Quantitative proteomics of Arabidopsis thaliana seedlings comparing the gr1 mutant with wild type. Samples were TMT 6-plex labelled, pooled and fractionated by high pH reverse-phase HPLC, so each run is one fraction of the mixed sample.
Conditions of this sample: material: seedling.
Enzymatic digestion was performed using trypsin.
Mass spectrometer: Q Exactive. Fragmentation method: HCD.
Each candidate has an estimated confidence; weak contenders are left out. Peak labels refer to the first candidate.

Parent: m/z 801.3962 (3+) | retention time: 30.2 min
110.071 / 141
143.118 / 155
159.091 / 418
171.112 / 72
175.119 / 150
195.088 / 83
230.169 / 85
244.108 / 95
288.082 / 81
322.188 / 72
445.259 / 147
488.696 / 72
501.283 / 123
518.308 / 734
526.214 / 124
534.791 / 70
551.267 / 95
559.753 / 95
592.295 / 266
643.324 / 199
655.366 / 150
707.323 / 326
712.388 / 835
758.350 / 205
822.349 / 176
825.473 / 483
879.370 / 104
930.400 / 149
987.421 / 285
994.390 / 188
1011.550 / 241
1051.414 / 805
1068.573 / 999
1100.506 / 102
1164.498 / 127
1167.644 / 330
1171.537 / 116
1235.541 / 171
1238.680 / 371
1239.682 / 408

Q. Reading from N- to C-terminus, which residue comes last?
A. R (arginine).

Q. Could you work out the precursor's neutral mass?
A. Using (m/z − 1.00728) × 3, the mass is 2401.167 Da.

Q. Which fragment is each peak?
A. 175.12: y1 +R, 322.19: y2 +F, 518.31: y4 +PV, 655.37: y5 +H, 712.39: y6 +G, 825.47: y7 +L, 1011.55: y8 +W, 1068.57: y9 +G, 534.79: y9^2, 1167.64: y10 +V, 1238.68: y11 +A, 445.26: b3 +(tmt)-AGS, 592.30: b4 +M(ox), 707.32: b5 +D, 822.35: b6 +N(deam), 879.37: b7 +G, 994.39: b8 +D, 1051.41: b9 +G, 1164.50: b10 +I, 1235.54: b11 +A, 501.28: y4-17, 643.32: b5-64, 758.35: b6-64, 930.40: b8-64, 987.42: b9-64, 1100.51: b10-64, 1171.54: b11-64, 143.12: GI-28 internal, 171.11: GI internal, 195.09: GH internal, 244.11: GW internal, 288.08: DN(deam)G internal, 110.07: imm H, 159.09: imm W, 230.17: intact tag, 1239.68: y11 M+1

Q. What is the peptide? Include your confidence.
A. (tmt)-AGSM(ox)DN(deam)GDGIAVGWLGHPVFR (confidence 99%)

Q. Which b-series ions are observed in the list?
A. b3, b4, b5, b6, b7, b8, b9, b10 and b11.

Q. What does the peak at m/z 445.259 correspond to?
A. m/z 445.259 is b3: the first 3 residues (AGS), charge 1+.

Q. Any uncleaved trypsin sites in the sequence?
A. No, none.